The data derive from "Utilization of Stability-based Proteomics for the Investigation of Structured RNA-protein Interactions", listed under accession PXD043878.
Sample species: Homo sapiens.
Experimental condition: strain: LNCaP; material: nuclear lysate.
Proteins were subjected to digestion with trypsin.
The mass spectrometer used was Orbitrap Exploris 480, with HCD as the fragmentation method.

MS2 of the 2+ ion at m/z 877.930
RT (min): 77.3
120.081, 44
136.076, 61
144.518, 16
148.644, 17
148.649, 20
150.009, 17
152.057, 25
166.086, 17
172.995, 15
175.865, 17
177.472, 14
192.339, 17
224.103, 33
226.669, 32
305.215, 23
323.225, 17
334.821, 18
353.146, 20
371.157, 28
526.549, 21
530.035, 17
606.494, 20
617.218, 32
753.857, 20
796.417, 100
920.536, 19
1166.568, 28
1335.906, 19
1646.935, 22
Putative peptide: (tmtpro)-TFNEPGSEYFIF [70%]; else other [30%]
Observed mass: 1753.845 Da
Peak assignments:
| m/z | ion |
|---|---|
| 166.09 | y1 |
| 796.42 | b4 |
| 1166.57 | b8 |
| 371.16 | int(EPGS) |
| 120.08 | imm(F) |
| 136.08 | imm(Y) |
| 305.22 | whole tag |